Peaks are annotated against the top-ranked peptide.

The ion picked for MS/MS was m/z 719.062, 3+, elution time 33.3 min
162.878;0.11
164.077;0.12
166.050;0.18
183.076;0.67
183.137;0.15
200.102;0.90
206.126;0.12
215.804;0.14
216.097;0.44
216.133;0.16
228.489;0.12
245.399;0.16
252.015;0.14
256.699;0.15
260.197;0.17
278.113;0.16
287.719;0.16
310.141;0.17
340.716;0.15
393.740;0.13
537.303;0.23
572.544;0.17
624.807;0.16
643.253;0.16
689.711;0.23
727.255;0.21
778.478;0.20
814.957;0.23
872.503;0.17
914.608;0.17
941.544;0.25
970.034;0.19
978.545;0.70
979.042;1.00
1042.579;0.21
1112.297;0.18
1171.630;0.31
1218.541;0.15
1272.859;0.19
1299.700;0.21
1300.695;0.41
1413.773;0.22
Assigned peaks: 183.076 -> b2-NH3 | 200.102 -> b2 | 260.197 -> y2 | 537.303 -> y4 | 778.478 -> y6 | 941.544 -> y7 | 970.034 -> y16-NH3(2+) | 978.545 -> y16(2+) | 979.042 -> y16(2+) 13C | 1042.579 -> y8 | 1171.630 -> y9 | 1299.700 -> y10
First choice: AQSQLSKIQETYKIYNIK, 90%
Molecular formula: C97H159N25O30 | Calculated monoisotopic mass: 2154.1685 Da | Explained intensity: 48% | Bonds covered: 8 of 17 | From protein: Efflux transporter, RND family, MFP subunit (Fjoh_2732, A5FGB0) | Organism: Flavobacterium johnsoniae | Residues the ladder does not order: A1-Q2, S3-I8, K13-I14, Y15-N16, I17-K18

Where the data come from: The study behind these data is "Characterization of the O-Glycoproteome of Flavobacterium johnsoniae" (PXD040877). Source species: Flavobacterium johnsoniae UW101. The proteins had been digested by trypsin. The mass spectrometer was Orbitrap Fusion Lumos.